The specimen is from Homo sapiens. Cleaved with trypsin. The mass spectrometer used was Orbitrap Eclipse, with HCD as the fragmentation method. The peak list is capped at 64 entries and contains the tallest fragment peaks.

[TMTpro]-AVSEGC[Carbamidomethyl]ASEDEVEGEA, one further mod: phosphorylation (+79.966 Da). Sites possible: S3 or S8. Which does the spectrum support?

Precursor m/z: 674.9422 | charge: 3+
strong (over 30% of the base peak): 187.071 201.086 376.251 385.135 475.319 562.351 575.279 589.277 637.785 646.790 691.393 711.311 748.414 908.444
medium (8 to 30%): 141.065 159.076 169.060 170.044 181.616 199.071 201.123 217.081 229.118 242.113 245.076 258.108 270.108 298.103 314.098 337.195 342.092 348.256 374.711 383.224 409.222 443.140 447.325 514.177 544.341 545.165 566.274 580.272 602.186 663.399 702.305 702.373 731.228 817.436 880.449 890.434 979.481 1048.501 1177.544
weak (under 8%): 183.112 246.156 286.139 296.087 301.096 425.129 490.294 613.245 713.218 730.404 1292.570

S8 is the modified position, so the peptide reads [TMTpro]-AVSEGC[Carbamidomethyl]AS[Phospho]EDEVEGEA. On the basis of b4 at 691.393, b5 at 748.414 and b6 at 908.444, the site that fits is S8, not S3.

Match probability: 0.99
Annotated peaks:
b1: 376.251
b2: 475.319
b3: 562.351
b4: 691.393
b5: 748.414
b6: 908.444
b7: 979.481
y2-H2O: 201.086
y3-H2O: 258.108
b3-H2O: 544.341
b5-H2O: 730.404
b6-H2O: 890.434
b8-H3PO4: 1048.501
b9-H3PO4: 1177.544
b10-H3PO4: 1292.570
a1: 348.256
a2: 447.325
a4: 663.399
a6: 880.449
internal-EG-CO: 159.076
internal-EG-H2O: 169.060
internal-EG: 187.071
internal-SE-H2O: 199.071
internal-EV-CO: 201.123
internal-SE: 217.081
internal-EV: 229.118
internal-ED: 245.076
internal-VEG: 286.139